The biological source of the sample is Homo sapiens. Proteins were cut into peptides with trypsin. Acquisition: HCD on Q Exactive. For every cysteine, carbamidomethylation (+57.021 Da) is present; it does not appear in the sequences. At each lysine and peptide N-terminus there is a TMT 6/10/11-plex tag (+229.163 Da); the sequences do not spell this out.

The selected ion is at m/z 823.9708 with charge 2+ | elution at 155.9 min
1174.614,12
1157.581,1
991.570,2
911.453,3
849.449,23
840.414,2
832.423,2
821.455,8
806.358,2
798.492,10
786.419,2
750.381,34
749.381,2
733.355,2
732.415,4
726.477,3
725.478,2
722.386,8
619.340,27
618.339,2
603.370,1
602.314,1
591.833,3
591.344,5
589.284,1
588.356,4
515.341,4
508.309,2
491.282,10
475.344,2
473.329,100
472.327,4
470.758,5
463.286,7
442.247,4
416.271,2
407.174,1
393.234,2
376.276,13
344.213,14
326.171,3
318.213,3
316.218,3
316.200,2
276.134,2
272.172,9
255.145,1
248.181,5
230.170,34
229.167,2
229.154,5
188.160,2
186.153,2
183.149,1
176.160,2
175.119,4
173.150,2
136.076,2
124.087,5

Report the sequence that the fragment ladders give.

In neutral form, the 2+ precursor at m/z 823.9708 has a mass of 1645.927 Da.

y series (read from the C-terminus; start 19.018, water plus a proton):
y1 376.276: +357.258 = K(+229.16)
y2 473.329: +97.053 = P
y3 588.356: +115.027 = D
y5 798.492: +210.136 = a gap, perhaps L/I + P
Last y ion to whole peptide (MH+): 848.44 = an open gap

Reading from the N-terminal end, the b series starts at a proton (1.007):
b1 344.213: +343.206 = N with the terminal +229.16
b2 491.282: +147.069 = F
b3 619.340: +128.058 = Q
b4 750.381: +131.041 = M
b5 849.449: +99.068 = V
b? 1174.614: +325.165 = an open gap
MH+ - H2O - last b ion: 454.31 = a gap, perhaps K(+229.16) + P

Putting the steps together: NFQMV<210.136>DPK. This is not a full sequence.

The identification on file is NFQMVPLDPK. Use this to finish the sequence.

PL weighs 210.137, for the gap of 210.136.
The whole peptide comes to 1645.927 Da, against 1645.927 measured.

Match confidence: 0.99
What each peak is: {"y1 +K": 376.276, "y2 +P": 473.329, "y3 +D": 588.356, "y5 +PL": 798.492, "b1 +N": 344.213, "b2 +F": 491.282, "b3 +Q": 619.340, "b4 +M": 750.381, "b5 +V": 849.449, "b8 +PLD": 1174.614, "b3-NH3": 602.314, "b4-NH3": 733.355, "b5-NH3": 832.423, "b8-NH3": 1157.581, "a1": 316.218, "a2": 463.286, "a3": 591.344, "a4": 722.386, "a5": 821.455, "int. FQ": 276.134, "int. PLD": 326.171, "int. FQM": 407.174, "whole tag": 230.170}